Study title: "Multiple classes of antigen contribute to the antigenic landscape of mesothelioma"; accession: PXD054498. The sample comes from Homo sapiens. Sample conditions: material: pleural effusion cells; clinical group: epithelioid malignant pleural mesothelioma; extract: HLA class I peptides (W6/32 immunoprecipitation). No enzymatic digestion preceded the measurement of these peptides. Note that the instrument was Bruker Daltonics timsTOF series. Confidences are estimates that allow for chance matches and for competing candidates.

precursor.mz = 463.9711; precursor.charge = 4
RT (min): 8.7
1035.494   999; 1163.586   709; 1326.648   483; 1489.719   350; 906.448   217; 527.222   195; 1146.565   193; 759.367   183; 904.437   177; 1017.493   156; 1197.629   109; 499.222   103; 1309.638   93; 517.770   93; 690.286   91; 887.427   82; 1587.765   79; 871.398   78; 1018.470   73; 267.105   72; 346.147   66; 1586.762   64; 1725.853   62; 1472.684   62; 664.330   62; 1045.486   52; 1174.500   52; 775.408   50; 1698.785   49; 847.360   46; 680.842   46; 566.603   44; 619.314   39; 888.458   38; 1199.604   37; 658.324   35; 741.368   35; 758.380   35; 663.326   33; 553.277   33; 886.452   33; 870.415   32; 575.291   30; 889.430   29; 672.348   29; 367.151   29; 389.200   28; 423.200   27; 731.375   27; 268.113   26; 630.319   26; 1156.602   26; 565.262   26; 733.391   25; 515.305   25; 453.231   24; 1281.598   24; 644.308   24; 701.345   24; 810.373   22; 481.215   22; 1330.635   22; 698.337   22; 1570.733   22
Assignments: 1035.494 y9; 1163.586 y10; 1326.648 y11; 1489.719 y12; 1586.762 y13; 267.105 b2; 527.222 b4; 690.286 b5; 658.324 y6-NH3; 758.380 y7-H2O; 759.367 y7-NH3; 886.452 y8-H2O; 887.427 y8-NH3; 1017.493 y9-H2O; 1018.470 y9-NH3; 1146.565 y10-NH3; 1309.638 y11-NH3; 1472.684 y12-NH3; 1698.785 y14-NH3; 346.147 b3-H2O; 499.222 a4; 423.200 YKM internal; 268.113 b2 isotope; 1587.765 y13 isotope
Putative peptide: HEPYYKMQTRAGSRE (90%)
Mods: none | Error: -7.2 ppm | Matched intensity: 70% | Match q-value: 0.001 | Organism: Homo sapiens